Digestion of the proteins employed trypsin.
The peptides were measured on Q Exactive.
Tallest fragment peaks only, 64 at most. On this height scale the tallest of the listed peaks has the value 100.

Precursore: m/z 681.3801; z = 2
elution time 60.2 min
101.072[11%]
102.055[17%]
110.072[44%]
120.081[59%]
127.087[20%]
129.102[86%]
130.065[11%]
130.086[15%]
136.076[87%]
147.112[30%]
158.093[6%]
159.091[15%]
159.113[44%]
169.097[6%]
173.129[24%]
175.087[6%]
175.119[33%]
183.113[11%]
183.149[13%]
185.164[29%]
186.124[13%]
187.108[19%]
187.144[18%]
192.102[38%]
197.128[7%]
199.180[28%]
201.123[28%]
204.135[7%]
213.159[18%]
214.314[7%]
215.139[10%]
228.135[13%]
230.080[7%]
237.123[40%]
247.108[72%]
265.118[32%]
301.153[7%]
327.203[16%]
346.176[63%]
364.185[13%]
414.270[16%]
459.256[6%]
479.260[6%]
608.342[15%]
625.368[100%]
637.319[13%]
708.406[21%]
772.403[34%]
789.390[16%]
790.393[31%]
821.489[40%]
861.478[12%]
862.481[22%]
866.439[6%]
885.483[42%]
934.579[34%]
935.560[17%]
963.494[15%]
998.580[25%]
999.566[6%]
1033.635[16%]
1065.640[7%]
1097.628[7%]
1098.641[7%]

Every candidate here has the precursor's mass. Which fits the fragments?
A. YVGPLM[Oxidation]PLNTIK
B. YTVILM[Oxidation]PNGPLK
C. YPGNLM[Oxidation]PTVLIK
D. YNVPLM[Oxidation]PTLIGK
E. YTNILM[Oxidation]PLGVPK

It is B, YTVILM[Oxidation]PNGPLK.

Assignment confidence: firm
Peak identities:
147.112,y(1)
414.270,y(4)
625.368,y(6)
772.403,y(7)
885.483,y(8)
998.580,y(9)
1097.628,y(10)
265.118,b(2)
364.185,b(3)
129.102,y(1)-H2O
130.086,y(1)-NH3
608.342,y(6)-NH3
708.406,y(7)-CH4SO
821.489,y(8)-CH4SO
1033.635,y(10)-CH4SO
247.108,b(2)-H2O
346.176,b(3)-H2O
459.256,b(4)-H2O
237.123,a(2)
479.260,int PNGPL
136.076,Imm-Y
1098.641,y(10) 13C